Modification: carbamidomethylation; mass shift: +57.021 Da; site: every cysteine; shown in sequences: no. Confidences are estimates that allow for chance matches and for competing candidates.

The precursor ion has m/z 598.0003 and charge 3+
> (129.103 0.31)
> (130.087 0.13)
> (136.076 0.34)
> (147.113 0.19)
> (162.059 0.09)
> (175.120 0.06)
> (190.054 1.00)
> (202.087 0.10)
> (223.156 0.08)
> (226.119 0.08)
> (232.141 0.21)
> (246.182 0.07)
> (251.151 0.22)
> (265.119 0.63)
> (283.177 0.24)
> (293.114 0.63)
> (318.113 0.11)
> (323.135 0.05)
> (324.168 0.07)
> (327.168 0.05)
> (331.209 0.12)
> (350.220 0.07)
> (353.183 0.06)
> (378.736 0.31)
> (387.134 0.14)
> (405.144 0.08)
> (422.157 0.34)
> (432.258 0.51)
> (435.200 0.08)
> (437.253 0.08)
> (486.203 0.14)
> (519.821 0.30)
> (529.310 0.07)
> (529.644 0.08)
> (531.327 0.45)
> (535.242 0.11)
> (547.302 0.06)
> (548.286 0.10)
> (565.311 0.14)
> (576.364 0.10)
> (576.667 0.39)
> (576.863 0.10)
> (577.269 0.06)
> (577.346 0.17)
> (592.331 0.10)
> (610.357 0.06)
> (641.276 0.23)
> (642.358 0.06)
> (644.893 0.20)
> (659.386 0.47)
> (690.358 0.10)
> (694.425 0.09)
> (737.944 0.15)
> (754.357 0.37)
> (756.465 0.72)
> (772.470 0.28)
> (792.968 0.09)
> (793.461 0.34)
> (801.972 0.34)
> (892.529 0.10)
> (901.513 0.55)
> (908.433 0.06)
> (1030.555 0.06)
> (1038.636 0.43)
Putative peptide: (ac)-M(ox)QSVHLPGKPQTLAVK
Confidence in the match: 0.99
Modifications: acetylation on the N-terminus and oxidation on M1 | Chemical formula: C79H134N22O23S | Mass error: +4.3 ppm | Intensity explained: 56% | From protein: Polyhomeotic-like protein 1 (PHC1, P78364) | Order not shown by the fragments: P7-G8, P10-A14
Annotation:
m/z 147.113: y1 +K
m/z 246.182: y2 +V
m/z 756.465: y7
m/z 378.736: y7++
m/z 1038.636: y10 +PGK
m/z 519.821: y10++
m/z 576.364: y11++ +L
m/z 644.893: y12++ +H
m/z 694.425: y13++ +V
m/z 737.944: y14++ +S
m/z 801.972: y15++ +Q
m/z 190.054: b1 +(ac)-M(ox)
m/z 318.113: b2 +Q
m/z 405.144: b3 +S
m/z 641.276: b5 +VH
m/z 754.357: b6 +L
m/z 908.433: b8 +PG
m/z 129.103: y1-H2O
m/z 130.087: y1-NH3
m/z 792.968: y15-H2O++
m/z 793.461: y15-NH3++
m/z 387.134: b3-H2O
m/z 486.203: b4-H2O
m/z 690.358: b6-CH4SO
m/z 162.059: a1
m/z 576.667: precursor-CH4SO+++
m/z 223.156: internal HL-CO
m/z 226.119: internal PQ
m/z 251.151: internal HL
m/z 283.177: internal PGK
m/z 324.168: internal SVH
m/z 327.168: internal PQT
m/z 350.220: internal VHL
m/z 437.253: internal SVHL
m/z 610.357: internal PQTLAV
m/z 576.863: y11++ M+1

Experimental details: Organism of origin: Homo sapiens. Fragmented by HCD.